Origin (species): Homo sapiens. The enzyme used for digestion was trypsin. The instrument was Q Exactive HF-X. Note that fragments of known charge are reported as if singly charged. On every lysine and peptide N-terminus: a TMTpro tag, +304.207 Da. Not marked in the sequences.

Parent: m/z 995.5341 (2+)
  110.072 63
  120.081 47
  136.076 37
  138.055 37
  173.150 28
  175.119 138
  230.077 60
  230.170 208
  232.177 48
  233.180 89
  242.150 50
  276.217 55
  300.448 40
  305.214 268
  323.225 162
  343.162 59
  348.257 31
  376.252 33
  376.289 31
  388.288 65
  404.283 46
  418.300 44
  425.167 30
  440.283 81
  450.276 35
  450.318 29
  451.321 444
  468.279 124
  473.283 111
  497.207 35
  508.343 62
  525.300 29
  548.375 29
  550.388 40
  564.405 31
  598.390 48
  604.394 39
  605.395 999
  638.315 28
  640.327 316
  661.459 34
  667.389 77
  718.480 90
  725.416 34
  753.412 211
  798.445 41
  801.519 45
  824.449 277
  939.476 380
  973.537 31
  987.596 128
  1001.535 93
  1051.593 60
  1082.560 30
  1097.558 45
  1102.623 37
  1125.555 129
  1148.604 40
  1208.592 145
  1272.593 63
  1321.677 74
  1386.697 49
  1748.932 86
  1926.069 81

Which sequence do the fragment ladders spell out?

Neutral precursor mass: 1989.054 Da, from m/z 995.5341 at charge 2+.

y series, read from the C-terminus, beginning at water plus a proton (19.018):
y1 451.321: +432.303 = K(+304.21)
y2 508.343: +57.022 = G
y3 605.395: +97.052 = P
y4 718.480: +113.085 = L/I
y6 1051.593: +333.113 = a gap that may be M(+15.99) + W (this step gives no order)
Last y -> MH+ (whole peptide): 938.47 = residues left unassigned

The b series is read from the N-terminus and starts from a proton (1.007):
b1 468.279: +467.272 = Y with the terminal +304.21
b2 525.300: +57.021 = G
b3 640.327: +115.027 = D
b4 753.412: +113.085 = L/I
b5 824.449: +71.037 = A
b6 939.476: +115.027 = perhaps D
b7 1125.555: +186.079 = W
b8 1272.593: +147.038 = M(+15.99)

So far the sequence reads YGDLA[115.027 Da]WM(ox)LPGK, with masses in place of the unread parts. Each L may be isoleucine.

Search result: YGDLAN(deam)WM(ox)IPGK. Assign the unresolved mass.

115.027: N(deam), 115.027 by calculation
Its calculated mass is 1989.053 Da, and the precursor gives 1989.054.

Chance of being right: 0.98
Labelled peaks: 136.076 [immonium Y] | 305.214 [intact tag] | 440.283 [a1] | 451.321 [y1] | 468.279 [b1] | 508.343 [y2] | 525.300 [b2] | 605.395 [y3] | 640.327 [b3] | 718.480 [y4] | 725.416 [a4] | 753.412 [b4] | 801.519 [y5-CH4SO] | 824.449 [b5] | 939.476 [b6] | 987.596 [y6-CH4SO] | 1051.593 [y6] | 1097.558 [a7] | 1102.623 [y7-CH4SO] | 1125.555 [b7] | 1208.592 [b8-CH4SO] | 1272.593 [b8] | 1321.677 [b9-CH4SO]